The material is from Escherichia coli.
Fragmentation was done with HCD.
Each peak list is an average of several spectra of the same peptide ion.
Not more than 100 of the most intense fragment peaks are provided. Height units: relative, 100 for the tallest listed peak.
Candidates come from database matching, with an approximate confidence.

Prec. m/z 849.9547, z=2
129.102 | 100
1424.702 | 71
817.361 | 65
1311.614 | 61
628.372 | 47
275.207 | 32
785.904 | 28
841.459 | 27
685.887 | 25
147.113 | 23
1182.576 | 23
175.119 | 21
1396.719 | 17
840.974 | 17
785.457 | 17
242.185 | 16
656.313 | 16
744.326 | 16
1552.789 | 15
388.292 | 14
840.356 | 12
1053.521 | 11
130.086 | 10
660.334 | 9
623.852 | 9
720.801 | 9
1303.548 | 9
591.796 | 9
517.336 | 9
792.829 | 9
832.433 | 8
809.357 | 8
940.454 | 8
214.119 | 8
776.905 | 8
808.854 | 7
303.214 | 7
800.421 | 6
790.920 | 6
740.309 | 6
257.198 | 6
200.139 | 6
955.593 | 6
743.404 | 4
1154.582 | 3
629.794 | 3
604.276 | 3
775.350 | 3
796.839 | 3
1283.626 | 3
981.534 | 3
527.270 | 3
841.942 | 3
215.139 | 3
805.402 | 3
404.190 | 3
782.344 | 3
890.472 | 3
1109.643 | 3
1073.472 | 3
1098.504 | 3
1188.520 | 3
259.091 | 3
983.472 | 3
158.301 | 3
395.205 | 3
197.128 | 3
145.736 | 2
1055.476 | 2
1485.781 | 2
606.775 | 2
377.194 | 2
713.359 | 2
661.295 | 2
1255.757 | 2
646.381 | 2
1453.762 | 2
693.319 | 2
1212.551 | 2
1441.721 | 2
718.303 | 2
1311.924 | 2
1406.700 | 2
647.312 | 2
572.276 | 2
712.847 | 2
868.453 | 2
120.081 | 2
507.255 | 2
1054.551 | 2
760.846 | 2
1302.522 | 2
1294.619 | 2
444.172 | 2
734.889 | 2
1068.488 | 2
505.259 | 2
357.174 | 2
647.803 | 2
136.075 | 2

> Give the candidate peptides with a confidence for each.
VNDDGSRPVLEELKK
Posterior probability: 99%
Competing matches: none in contention

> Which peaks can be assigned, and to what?
- 129.102: y1-H2O+
- 1424.702: b13+
- 1311.614: b12+
- 628.372: y11++
- 275.207: y2+
- 685.887: y12++
- 147.113: y1+
- 1182.576: b11+
- 1396.719: a13+
- 242.185: int(LK)
- 656.313: b12++
- 744.326: b7+
- 1552.789: b14+
- 388.292: y3+
- 1053.521: b10+
- 130.086: y1-NH3+
- 591.796: b11++
- 517.336: y4+
- 940.454: b9+
- 214.119: b2+
- 776.905: b14++
- 800.421: y14++
- 257.198: y2-H2O+
- 955.593: y8+
- 743.404: y13++
- 1154.582: a11+
- 1283.626: a12+
- 527.270: b10++
- 259.091: int(EE)
- 197.128: int(PV)
- 1485.781: y13+
- 713.359: b13++ iso1
- 1255.757: y11+
- 646.381: y5+
- 1406.700: b13-H2O+
- 647.312: b12-H2O++
- 712.847: b13++
- 444.172: b4+
- 734.889: y13-NH3++
- 647.803: b12-NH3++

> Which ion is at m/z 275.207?
The signal at m/z 275.207 is annotated y2+: the last 2 residues (KK), charge 1+.

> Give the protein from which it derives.
D-lactate dehydrogenase (ldhA, P52643), residues 52 to 66.

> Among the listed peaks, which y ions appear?
y1, y2, y3, y4, y5, y8, y11, y12, y13 and y14.

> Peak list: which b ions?
b2, b4, b7, b9, b10, b11, b12, b13 and b14.